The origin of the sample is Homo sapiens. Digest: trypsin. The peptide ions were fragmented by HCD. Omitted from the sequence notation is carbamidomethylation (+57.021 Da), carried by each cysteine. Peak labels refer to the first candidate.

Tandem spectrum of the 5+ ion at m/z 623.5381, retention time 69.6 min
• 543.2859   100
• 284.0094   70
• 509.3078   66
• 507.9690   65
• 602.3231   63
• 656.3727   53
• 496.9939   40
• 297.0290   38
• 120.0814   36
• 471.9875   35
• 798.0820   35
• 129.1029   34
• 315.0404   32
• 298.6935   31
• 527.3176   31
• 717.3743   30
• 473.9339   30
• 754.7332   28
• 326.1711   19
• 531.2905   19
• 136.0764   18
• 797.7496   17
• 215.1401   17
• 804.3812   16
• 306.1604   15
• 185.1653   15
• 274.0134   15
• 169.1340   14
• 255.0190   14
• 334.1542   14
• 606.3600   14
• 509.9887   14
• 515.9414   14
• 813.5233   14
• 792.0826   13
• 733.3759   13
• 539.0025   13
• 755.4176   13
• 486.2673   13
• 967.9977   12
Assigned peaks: 509.3078 is b5-H2O | 602.3231 is y6 | 798.0820 is y21+++ isotope | 129.1029 is y1-H2O | 527.3176 is b5 | 754.7332 is y20+++ | 326.1711 is internal PVE | 531.2905 is y5 | 797.7496 is y21+++ | 606.3600 is b6-H2O | 733.3759 is y7 | 967.9977 is y17++
Best hit: EGKIVPVEITISLLKREMDQTMAANAQK
Est. probability: 0.90
Other candidates: none in contention
Modified residues: none
Mass error: -2.7 ppm
Explained intensity: 31%
Species: Homo sapiens
Observed mass: 3112.654 Da
Order not fixed by the main ion series: E1-V5, P6-V7, I9-I11, S12-T21, A24-K28